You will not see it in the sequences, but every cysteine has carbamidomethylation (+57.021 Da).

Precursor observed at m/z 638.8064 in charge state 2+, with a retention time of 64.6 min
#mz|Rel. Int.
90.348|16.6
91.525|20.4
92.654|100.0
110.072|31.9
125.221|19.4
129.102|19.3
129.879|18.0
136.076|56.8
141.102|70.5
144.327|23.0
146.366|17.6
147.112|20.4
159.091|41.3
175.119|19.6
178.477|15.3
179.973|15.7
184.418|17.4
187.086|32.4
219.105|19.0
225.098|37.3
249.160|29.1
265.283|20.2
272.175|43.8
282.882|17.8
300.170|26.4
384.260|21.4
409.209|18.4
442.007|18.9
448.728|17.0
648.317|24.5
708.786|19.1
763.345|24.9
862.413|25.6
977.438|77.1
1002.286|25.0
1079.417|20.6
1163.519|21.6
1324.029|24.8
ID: LWDVDSGEEVK, probability 99%
Molecular formula: C56H85N13O21
Monoisotopic mass: 1275.5983 Da
Mass error: -0.0 ppm
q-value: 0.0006
Organism: Sparus aurata
Marked peaks: y1 = 147.112; y6 = 648.317; y7 = 763.345; y8 = 862.413; y9 = 977.438; y10 = 1163.519; b2 = 300.170; y1-H2O = 129.102; a2 = 272.175; imm(W) = 159.091

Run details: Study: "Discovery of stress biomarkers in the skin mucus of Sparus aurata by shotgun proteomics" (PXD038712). The biological source of the sample is Sparus aurata. Sample details: material: skin mucus; treatment: hypoxia. Protease used: trypsin. What were the spectra measured on? Q Exactive.